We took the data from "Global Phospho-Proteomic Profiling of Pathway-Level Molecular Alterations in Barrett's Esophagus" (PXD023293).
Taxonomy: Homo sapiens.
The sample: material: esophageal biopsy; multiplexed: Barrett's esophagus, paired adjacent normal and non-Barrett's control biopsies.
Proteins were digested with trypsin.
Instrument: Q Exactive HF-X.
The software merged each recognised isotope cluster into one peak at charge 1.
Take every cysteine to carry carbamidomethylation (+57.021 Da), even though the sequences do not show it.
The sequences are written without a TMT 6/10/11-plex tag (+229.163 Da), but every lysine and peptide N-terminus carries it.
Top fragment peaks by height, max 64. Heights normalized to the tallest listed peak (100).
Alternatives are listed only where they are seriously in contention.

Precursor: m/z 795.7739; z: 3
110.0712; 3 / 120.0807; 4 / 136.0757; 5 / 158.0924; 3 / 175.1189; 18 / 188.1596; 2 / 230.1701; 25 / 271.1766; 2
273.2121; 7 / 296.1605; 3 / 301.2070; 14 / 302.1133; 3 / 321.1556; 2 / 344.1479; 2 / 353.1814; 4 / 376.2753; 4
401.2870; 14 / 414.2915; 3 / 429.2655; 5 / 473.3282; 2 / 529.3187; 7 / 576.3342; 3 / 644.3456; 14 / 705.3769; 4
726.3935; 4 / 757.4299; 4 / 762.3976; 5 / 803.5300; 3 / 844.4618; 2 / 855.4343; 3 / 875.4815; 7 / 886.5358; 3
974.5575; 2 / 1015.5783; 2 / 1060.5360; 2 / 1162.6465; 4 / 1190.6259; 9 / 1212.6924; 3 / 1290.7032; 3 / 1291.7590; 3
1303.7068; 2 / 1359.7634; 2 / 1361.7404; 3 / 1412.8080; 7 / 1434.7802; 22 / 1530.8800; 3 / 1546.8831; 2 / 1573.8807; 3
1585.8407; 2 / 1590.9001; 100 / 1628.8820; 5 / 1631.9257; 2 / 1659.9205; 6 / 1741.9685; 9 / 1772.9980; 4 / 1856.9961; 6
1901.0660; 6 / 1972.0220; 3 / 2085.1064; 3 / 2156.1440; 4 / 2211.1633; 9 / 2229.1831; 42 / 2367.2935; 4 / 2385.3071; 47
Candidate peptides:
1. ALDDISESIKELQFYR (confidence 0.99)
Modifications: only the fixed ones; Elemental formula: C102[13C]8H175N23[15N]2O33; Monoisotopic mass: 2384.2993 Da; Error: +0.2 ppm; Share of listed intensity explained: 44%; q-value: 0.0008; Taxon: Homo sapiens; Precursor neutral mass: 2384.300 Da
Ion assignments:
110.0712; 3 ? / 120.0807; 4 Imm-F / 136.0757; 5 Imm-Y / 158.0924; 3 y1-NH3 / 175.1189; 18 y1 / 188.1596; 2 ? / 230.1701; 25 tag ion / 271.1766; 2 ?
273.2121; 7 a1 / 296.1605; 3 ? / 301.2070; 14 b1 / 302.1133; 3 ? / 321.1556; 2 y2-NH3 / 344.1479; 2 internal LDD / 353.1814; 4 ? / 376.2753; 4 ?
401.2870; 14 ? / 414.2915; 3 b2 / 429.2655; 5 ? / 473.3282; 2 ? / 529.3187; 7 b3 / 576.3342; 3 ? / 644.3456; 14 b4 / 705.3769; 4 ?
726.3935; 4 y5 / 757.4299; 4 b5 / 762.3976; 5 ? / 803.5300; 3 ? / 844.4618; 2 b6 / 855.4343; 3 y6 / 875.4815; 7 ? / 886.5358; 3 ?
974.5575; 2 ? / 1015.5783; 2 ? / 1060.5360; 2 b8 / 1162.6465; 4 ? / 1190.6259; 9 ? / 1212.6924; 3 y7 / 1290.7032; 3 ? / 1291.7590; 3 ?
1303.7068; 2 ? / 1359.7634; 2 ? / 1361.7404; 3 ? / 1412.8080; 7 y9 / 1434.7802; 22 ? / 1530.8800; 3 b10 / 1546.8831; 2 ? / 1573.8807; 3 ?
1585.8407; 2 ? / 1590.9001; 100 ? / 1628.8820; 5 y11 / 1631.9257; 2 a11 / 1659.9205; 6 b11 / 1741.9685; 9 y12 / 1772.9980; 4 b12 / 1856.9961; 6 y13
1901.0660; 6 b13 / 1972.0220; 3 y14 / 2085.1064; 3 y15 / 2156.1440; 4 ? / 2211.1633; 9 ? / 2229.1831; 42 ? / 2367.2935; 4 ? / 2385.3071; 47 parent